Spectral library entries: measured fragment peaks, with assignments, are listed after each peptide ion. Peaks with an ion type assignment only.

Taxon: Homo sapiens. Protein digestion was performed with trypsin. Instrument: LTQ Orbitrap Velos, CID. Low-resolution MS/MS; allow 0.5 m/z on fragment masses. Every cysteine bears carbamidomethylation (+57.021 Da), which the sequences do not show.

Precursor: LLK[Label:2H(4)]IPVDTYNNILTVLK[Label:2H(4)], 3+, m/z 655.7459
	464.31   372 "y(4)"
	465.32   117 "y(4)+i"
	472.33   352 "b(4)"
	473.40   108 "b(4)+i"
	524.35   98 "b(9)^2"
	577.34   999 "y(5)"
	578.34   337 "y(5)+i"
	581.45   313 "b(10)^2"
	672.40   107 "y(6)-H2O"
	690.40   448 "y(6)"
	691.44   184 "y(6)+i"
	747.52   417 "y(13)^2"
	783.48   203 "b(7)"
	804.44   534 "y(7)"
	805.53   270 "y(7)+i"
	851.66   186 "b(15)^2"
	870.09   538 "y(15)^2"
	884.45   270 "b(8)"
	885.46   148 "b(8)+i"
	918.50   687 "y(8)"
	919.47   354 "y(8)+i"
Certainty: near certain

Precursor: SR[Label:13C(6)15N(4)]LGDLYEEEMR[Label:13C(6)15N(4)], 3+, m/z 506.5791
	185.15   108 "y(1)"
	399.29   158 "b(7)-H2O^2"
	408.32   375 "b(7)^2"
	433.54   349 "y(6)^2"
	445.19   436 "y(3)"
	446.18   136 "y(3)+i"
	463.81   126 "b(8)-H2O^2"
	472.74   644 "b(8)^2"
	537.28   134 "b(9)^2"
	539.18   359 "b(5)"
	540.24   63 "b(5)+i"
	574.16   999 "y(4)"
	575.11   240 "y(4)+i"
	652.29   819 "b(6)"
	653.24   361 "b(6)+i"
	667.31   110 "b(11)^2"
	685.26   271 "y(5)-H2O"
	686.29   86 "y(5)-H2O+i"
	703.24   997 "y(5)"
	704.19   343 "y(5)+i"
	815.34   307 "b(7)"
	816.28   102 "b(7)+i"
	866.32   83 "y(6)"
Certainty: near certain

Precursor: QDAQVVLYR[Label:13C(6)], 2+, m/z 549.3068
	181.10   83 "y(1)"
	225.99   213 "b(2)-H2O"
	244.12   71 "b(2)"
	297.09   198 "b(3)-H2O"
	315.24   129 "b(3)"
	327.19   64 "y(2)-NH3"
	344.25   307 "y(2)"
	425.15   202 "b(4)-H2O"
	426.18   743 "b(4)-NH3"
	427.20   137 "b(4)-NH3+i"
	440.22   62 "y(3)-NH3"
	443.18   114 "b(4)"
	457.24   999 "y(3)"
	458.30   171 "y(3)+i"
	556.26   991 "y(4)"
	557.33   215 "y(4)+i"
	624.28   283 "b(6)-NH3"
	625.43   65 "b(6)-NH3+i"
	655.38   851 "y(5)"
	656.46   271 "y(5)+i"
	736.41   134 "b(7)-H2O"
	737.42   139 "b(7)-NH3"
	738.47   69 "b(7)-NH3+i"
	754.54   68 "b(7)"
	766.47   64 "y(6)-NH3"
	783.45   250 "y(6)"
	784.54   101 "y(6)+i"
	854.50   412 "y(7)"
	855.56   217 "y(7)+i"
	899.53   65 "b(8)-H2O"
Certainty: near certain

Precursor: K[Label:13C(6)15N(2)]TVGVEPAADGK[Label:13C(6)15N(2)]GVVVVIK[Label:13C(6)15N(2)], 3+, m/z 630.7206
	635.16   175 "y(13)^2"
	721.46   670 "y(7)"
	722.49   338 "y(7)+i"
	762.38   258 "b(16)^2 or a(8)"
	773.40   168 "b(8)-NH3"
	777.54   758 "y(16)^2"
	812.24   204 "b(17)^2"
	827.13   999 "y(17)^2"
	868.65   280 "b(18)^2 or y(18)-H2O^2"
	877.31   498 "y(18)^2"
	976.51   289 "b(10)"
	1268.85   218 "y(13)"
Certainty: near certain

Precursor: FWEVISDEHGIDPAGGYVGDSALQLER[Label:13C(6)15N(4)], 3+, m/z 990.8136
	463.28   185 "b(3)"
	555.33   205 "y(4)"
	668.41   316 "y(5)"
	739.54   317 "y(6)"
	740.58   182 "y(6)+i"
	771.79   306 "y(15)^2"
	826.47   999 "y(7)"
	829.49   329 "y(16)^2"
	937.67   348 "b(17)^2"
	941.54   337 "y(8)"
	942.57   259 "y(8)+i"
	998.50   606 "y(9)"
	999.55   330 "y(9)+i"
	1047.72   234 "y(20)^2"
	1097.58   896 "y(10)"
	1098.65   374 "y(10)+i"
	1116.85   181 "b(21)^2"
	1148.31   572 "y(22)^2"
	1199.75   209 "b(23)-H2O^2"
	1205.33   952 "y(23)^2"
	1254.95   612 "y(24)^2"
	1313.59   477 "b(11)"
	1314.71   361 "b(11)+i"
	1374.76   247 "y(13)"
	1375.64   247 "y(13)+i"
	1428.62   530 "b(12)"
	1429.61   554 "b(12)+i"
	1542.86   207 "y(15)"
Certainty: near certain